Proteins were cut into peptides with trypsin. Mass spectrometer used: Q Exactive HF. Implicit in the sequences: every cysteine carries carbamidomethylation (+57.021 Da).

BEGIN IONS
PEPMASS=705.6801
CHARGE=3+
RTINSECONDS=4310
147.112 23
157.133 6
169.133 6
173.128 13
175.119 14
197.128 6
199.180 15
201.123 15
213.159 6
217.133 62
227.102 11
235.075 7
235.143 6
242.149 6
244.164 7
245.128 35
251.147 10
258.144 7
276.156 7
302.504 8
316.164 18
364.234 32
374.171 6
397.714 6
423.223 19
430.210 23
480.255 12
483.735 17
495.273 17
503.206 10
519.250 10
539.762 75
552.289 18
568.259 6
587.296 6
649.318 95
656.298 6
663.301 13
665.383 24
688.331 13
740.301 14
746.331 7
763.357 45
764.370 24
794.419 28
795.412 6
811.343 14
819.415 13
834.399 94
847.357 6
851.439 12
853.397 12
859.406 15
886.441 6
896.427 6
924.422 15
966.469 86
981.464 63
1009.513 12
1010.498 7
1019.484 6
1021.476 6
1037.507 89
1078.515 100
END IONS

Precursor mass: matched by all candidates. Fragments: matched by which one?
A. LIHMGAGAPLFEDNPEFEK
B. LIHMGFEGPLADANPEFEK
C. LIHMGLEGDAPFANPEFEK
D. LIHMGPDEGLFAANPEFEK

It is C, LIHMGLEGDAPFANPEFEK. Matching the b and y ions to the spectrum gives 8 for A, 9 for B, 20 for C and 10 for D.

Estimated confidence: 0.99
Ions assigned: 1078.515 (y9), 649.318 (y5), 834.399 (y7), 1037.507 (b10), 966.469 (b9), 539.762 (y9(2+)), 981.464 (y8), 217.133 (internal PF-CO), 763.357 (y6), 245.128 (internal PF), 364.234 (b3), 794.419 (b7), 665.383 (b6), 147.112 (y1), 430.210 (internal PFAN), 423.223 (y3), 316.164 (internal APF), 552.289 (b5), 483.735 (b9(2+)), 495.273 (b4), 199.180 (a2), 1009.513 (a10), 851.439 (b8), 227.102 (internal PE), 251.147 (internal IH), 519.250 (b10(2+)), 276.156 (y2), 258.144 (y2-H2O), 746.331 (y6-NH3), 656.298 (internal PFANPE), 1019.484 (b10-H2O), 397.714 (b7(2+)), 374.171 (internal PEF)